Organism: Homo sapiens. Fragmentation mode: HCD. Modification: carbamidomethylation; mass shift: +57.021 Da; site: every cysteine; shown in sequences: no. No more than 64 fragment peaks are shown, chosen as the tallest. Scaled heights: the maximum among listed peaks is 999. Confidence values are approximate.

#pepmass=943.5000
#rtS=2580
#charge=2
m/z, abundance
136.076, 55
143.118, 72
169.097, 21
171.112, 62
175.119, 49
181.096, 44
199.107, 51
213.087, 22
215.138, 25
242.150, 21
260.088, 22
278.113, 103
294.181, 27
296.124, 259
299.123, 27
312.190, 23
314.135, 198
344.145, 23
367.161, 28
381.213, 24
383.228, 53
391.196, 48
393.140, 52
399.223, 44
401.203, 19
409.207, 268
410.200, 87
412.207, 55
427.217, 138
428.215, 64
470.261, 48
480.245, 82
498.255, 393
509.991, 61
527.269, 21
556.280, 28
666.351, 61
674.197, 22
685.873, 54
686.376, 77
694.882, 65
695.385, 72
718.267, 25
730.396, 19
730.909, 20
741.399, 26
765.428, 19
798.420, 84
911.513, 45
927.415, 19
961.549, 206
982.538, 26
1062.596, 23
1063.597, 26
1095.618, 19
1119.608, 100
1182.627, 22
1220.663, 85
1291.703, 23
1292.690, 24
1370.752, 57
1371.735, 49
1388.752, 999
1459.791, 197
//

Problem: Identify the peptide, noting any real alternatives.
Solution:
* DPTLAPATGTPVVGGLTYR	0.99

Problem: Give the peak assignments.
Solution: 136.076 = Y immonium | 143.118 = internal GL-CO | 169.097 = internal AP | 171.112 = internal GL | 175.119 = y1+ | 181.096 = internal PT-H2O | 199.107 = internal PT | 213.087 = b2+ | 215.138 = internal TL | 294.181 = internal PTL-H2O | 296.124 = b3-H2O+ | 312.190 = internal PTL | 314.135 = b3+ | 383.228 = internal PTLA | 399.223 = a4+ | 409.207 = b4-H2O+ | 427.217 = b4+ | 428.215 = internal PATGT | 470.261 = a5+ | 480.245 = b5-H2O+ | 498.255 = b5+ | 666.351 = b7+ | 685.873 = y14-H2O++ | 686.376 = y14-NH3++ | 694.882 = y14++ | 695.385 = y14++ M+1 | 730.396 = y15++ | 765.428 = y7+ | 961.549 = y9+ | 1062.596 = y10+ | 1063.597 = y10+ M+1 | 1119.608 = y11+ | 1220.663 = b13+ | 1291.703 = y13+ | 1370.752 = y14-H2O+ | 1371.735 = y14-NH3+ | 1388.752 = y14+ | 1459.791 = y15+

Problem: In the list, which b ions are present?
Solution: b2, b3, b4, b5, b7 and b13.

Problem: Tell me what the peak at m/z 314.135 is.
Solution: The peak at m/z 314.135 is assigned to b3+, which represents the first 3 residues (DPT), charge 1+.